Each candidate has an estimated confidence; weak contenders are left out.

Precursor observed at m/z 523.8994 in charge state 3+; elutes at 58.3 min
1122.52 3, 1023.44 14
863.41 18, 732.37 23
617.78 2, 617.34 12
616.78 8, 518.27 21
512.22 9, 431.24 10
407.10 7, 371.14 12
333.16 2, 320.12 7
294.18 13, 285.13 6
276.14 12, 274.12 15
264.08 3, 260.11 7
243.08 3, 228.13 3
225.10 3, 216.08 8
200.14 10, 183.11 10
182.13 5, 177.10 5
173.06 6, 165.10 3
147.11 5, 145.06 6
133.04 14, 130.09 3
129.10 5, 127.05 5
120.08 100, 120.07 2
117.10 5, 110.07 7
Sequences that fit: {"DGFQVC(cam)MDVSHFK": "99%"}
Precursor mass error: +0.8 ppm; Share of listed intensity explained: 81%; Bond coverage: 11 of 12; Species: Drosophila melanogaster; Order not fixed by the main ion series: D1-G2
Fragment matches: 147.11 [y1], 294.18 [y2], 431.24 [y3], 518.27 [y4], 617.34 [y5], 732.37 [y6], 863.41 [y7], 1023.44 [y8], 512.22 [y8^2], 1122.52 [y9], 173.06 [b2], 320.12 [b3], 129.10 [y1-H2O], 130.09 [y1-NH3], 616.78 [y10-H2O^2], 145.06 [a2], 200.14 [int QV-CO], 225.10 [int SH], 228.13 [int QV], 260.11 [int VC(cam)], 276.14 [int FQ], 285.13 [int HF], 333.16 [int GFQ], 407.10 [int C(cam)MD], 110.07 [immonium H], 120.08 [immonium F], 133.04 [immonium C(cam)]

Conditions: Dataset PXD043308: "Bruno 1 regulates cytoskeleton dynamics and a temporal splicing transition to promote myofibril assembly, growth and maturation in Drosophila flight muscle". Sample species: Drosophila melanogaster. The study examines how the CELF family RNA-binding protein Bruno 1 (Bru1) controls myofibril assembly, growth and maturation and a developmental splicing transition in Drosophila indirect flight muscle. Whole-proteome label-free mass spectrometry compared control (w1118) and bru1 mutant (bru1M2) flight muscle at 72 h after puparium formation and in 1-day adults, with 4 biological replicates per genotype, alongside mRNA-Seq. Conditions of this sample: material: flight muscle. Protease for the digest: trypsin. Fragmentation: HCD; instrument: Q Exactive HF.